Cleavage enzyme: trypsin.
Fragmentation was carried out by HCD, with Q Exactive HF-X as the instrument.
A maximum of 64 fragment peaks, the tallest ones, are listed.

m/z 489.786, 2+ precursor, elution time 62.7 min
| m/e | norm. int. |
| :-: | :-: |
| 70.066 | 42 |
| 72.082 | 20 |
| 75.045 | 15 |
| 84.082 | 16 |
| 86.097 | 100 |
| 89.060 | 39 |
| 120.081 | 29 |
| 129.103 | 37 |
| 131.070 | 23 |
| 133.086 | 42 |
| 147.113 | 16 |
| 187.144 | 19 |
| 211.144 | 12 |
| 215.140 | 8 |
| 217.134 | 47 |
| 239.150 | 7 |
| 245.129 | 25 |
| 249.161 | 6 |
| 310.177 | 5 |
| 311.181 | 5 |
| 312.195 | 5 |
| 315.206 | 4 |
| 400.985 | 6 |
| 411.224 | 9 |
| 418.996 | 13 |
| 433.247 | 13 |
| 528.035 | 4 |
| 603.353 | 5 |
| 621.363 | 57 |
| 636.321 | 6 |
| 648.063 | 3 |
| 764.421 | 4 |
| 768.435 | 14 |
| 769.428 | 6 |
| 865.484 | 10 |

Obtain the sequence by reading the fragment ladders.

Precursor m/z 489.786, charge 2+, neutral mass 977.557 Da.

y series, C-terminal residue first, counted from water plus a proton (19.018):
y1 147.113: +128.095 = K
y2 310.177: +163.064 = Y
y3 411.224: +101.047 = T
y5 621.363: +210.139 = a gap, perhaps L/I + P
y6 768.435: +147.072 = F
y7 865.484: +97.049 = P
Last y ion to MH+: 113.08 = L/I

What the steps support is LPF<210.139>TYK; they leave the rest open. Read L as L or I.

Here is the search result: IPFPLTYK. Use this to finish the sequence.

210.139 = PL (calculated 210.137)
The peptide's calculated mass is 977.559 Da.

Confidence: near certain, 99%
Fragment ions: immonium P 70.066, immonium K-NH3 84.082, immonium L/I 86.097, immonium F 120.081, y1-H2O 129.103, y1 147.113, internal LT-CO 187.144, b2 211.144, internal LT 215.140, internal PF-CO 217.134, internal PF 245.129, y2 310.177, y5 2+ 311.181, internal PLT 312.195, y3 411.224, y7 2+ 433.247, y5-H2O 603.353, y5 621.363, y6 768.435, y7 865.484